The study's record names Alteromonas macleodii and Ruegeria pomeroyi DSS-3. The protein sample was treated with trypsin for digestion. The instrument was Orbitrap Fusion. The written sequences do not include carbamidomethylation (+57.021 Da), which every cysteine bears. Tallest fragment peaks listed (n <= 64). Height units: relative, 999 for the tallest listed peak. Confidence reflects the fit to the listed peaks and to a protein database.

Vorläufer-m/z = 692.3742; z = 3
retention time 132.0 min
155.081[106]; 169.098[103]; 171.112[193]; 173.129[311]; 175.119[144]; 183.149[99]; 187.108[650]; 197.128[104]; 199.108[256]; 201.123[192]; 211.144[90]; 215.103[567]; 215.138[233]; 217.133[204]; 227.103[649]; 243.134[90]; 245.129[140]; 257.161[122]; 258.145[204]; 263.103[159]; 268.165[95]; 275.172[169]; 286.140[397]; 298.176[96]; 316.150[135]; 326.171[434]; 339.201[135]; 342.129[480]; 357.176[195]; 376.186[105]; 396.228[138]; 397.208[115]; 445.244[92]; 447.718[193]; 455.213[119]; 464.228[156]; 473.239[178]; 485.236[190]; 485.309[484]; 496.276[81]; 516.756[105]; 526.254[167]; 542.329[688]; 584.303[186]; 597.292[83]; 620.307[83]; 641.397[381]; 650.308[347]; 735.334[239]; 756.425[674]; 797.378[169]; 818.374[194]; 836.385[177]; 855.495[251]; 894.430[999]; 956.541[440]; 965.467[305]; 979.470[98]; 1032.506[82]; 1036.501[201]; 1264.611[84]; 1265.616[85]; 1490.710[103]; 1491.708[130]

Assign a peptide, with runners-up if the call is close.
VAPEVFFDTITVDVGPLQK, probability 99%

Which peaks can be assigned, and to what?
y(2) = 275.17, y(4) = 485.31, y(5) = 542.33, y(6) = 641.40, y(7) = 756.43, y(8) = 855.50, y(9) = 956.54, b(2) = 171.11, b(3) = 268.17, b(4) = 397.21, b(5) = 496.28, y(2)-H2O = 257.16, y(2)-NH3 = 258.15, TVD internal = 316.15, PEV internal = 326.17, PLQ internal = 339.20, EVF internal = 376.19, PEVF internal = 473.24, PEVFF internal = 620.31, PEVFFD internal = 735.33
Likely interfering peptide: DVAAAGVPEDLAAPFWSMAR/3 at m/z 692.01, with y(1) = 175.12, b(2) = 215.10, b(3) = 286.14, b(4) = 357.18, y(4) = 464.23, b(6) = 485.24, b(7) = 584.30, y(5) = 650.31, y(6) = 797.38, y(7) = 894.43, y(8) = 965.47, y(9) = 1036.50, y(11) = 1264.61, y(13) = 1490.71